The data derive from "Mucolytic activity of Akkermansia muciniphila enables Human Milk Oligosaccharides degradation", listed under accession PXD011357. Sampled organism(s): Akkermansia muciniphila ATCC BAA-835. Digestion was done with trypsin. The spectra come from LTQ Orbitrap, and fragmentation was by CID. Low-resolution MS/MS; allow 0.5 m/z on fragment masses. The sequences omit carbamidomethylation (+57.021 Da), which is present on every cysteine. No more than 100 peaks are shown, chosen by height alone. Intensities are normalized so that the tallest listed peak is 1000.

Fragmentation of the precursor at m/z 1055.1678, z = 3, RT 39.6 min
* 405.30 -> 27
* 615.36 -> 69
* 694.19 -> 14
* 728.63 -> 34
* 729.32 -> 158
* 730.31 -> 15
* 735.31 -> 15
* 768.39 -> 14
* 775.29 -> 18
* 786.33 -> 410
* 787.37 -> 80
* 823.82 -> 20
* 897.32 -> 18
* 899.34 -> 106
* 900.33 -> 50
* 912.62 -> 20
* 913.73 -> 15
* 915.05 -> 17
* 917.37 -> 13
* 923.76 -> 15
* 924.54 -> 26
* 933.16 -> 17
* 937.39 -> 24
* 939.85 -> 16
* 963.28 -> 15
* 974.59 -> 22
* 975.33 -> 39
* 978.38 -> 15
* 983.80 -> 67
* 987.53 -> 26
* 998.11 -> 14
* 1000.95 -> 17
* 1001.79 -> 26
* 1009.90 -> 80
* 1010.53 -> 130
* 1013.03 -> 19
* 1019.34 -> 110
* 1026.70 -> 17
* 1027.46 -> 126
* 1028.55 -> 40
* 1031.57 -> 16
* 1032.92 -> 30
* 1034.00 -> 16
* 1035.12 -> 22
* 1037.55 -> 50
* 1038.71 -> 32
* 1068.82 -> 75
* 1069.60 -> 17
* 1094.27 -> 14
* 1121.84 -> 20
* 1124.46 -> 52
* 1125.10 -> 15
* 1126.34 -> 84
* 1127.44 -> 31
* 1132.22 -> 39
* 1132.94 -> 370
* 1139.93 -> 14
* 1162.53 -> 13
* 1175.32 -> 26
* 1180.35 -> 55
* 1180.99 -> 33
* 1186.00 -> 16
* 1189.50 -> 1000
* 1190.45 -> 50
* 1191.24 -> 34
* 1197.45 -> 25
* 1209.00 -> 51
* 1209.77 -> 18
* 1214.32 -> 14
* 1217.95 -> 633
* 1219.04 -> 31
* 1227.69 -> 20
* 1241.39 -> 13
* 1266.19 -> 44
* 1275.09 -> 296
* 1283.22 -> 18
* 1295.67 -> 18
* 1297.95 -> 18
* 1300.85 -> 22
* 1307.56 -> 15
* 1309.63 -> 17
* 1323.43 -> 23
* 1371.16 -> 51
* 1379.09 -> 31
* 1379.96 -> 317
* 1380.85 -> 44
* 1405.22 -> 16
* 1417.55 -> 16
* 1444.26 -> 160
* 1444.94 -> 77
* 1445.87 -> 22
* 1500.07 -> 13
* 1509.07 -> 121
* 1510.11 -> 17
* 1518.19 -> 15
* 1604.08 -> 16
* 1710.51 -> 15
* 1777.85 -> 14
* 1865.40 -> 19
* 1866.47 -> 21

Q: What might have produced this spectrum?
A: GATFSSAALDEASHEEDFTAVQIGNPIEEK [firm]

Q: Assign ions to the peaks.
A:
1189.50,b23(2+)
1217.95,b24(2+)
786.33,y7
1132.94,b22(2+)
1379.96,b27(2+)
1275.09,b25(2+)
1444.26,b28(2+)
729.32,y6
1010.53,b20-H2O(2+) or y9-NH3
1027.46,y9
1509.07,b29(2+)
1019.34,b20(2+)
899.34,y8
1126.34,y10
787.37,y7 iso1
1068.82,b21(2+)
615.36,y5
983.80,b19(2+)
1209.00,b24-H2O(2+)
1371.16,b27-H2O(2+)
900.33,y8 iso1
1266.19,b25-H2O(2+)
1028.55,y9 iso1
1127.44,y10 iso1
405.30,y3
1197.45,y11
1323.43,b26(2+)
1121.84,y20(2+)
730.31,y6 iso1

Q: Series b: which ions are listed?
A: b19, b20, b21, b22, b23, b24, b25, b26, b27, b28 and b29.

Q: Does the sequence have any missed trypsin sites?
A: Zero.

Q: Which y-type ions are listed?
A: y3, y5, y6, y7, y8, y9, y10, y11 and y20.